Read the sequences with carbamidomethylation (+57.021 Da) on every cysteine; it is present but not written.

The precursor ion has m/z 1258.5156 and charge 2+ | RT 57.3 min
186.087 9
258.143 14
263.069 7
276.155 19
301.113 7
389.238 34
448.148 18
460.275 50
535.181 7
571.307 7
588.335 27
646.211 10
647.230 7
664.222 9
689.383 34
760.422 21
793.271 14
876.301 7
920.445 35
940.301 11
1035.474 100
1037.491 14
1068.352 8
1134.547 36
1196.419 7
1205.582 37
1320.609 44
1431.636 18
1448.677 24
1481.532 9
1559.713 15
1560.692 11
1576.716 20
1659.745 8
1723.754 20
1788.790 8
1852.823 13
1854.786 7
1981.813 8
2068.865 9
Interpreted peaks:
y2	276.155
y3	389.238
y4	460.275
y5	588.335
y6	689.383
y7	760.422
y8	920.445
y9	1035.474
y10	1134.547
y11	1205.582
y12	1320.609
y13	1448.677
y14	1576.716
y15	1723.754
y16	1852.823
y17	1981.813
y18	2068.865
b2	186.087
b3	301.113
b4	448.148
b5	535.181
b6	664.222
b7	793.271
b8	940.301
b9	1068.352
b10	1196.419
b13	1481.532
y2-H2O	258.143
y5-NH3	571.307
y13-NH3	1431.636
y14-NH3	1559.713
b6-H2O	646.211
b8-CH4SO	876.301
int DM[Oxidation]	263.069
Putative peptide: NADM[Oxidation]SEEM[Oxidation]QQDAVDCATQALEK [98%]
Molecular formula: C97H158N28O44S3 | Theoretical neutral mass: 2515.0149 Da | Mass error: +0.7 ppm | Source protein: Dynein light chain (100116585, A0A7M7QRT4) | Location: 34-55 | Protein's organism: Nasonia vitripennis | Neutral mass: 2515.017 Da

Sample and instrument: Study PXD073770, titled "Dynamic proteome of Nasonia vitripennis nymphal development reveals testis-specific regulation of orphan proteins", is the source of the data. Organism: Nasonia vitripennis. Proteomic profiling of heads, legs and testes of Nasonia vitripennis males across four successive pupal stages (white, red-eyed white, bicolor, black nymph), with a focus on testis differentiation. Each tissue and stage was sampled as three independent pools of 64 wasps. The protease used was trypsin. What were the spectra measured on? Q Exactive HF.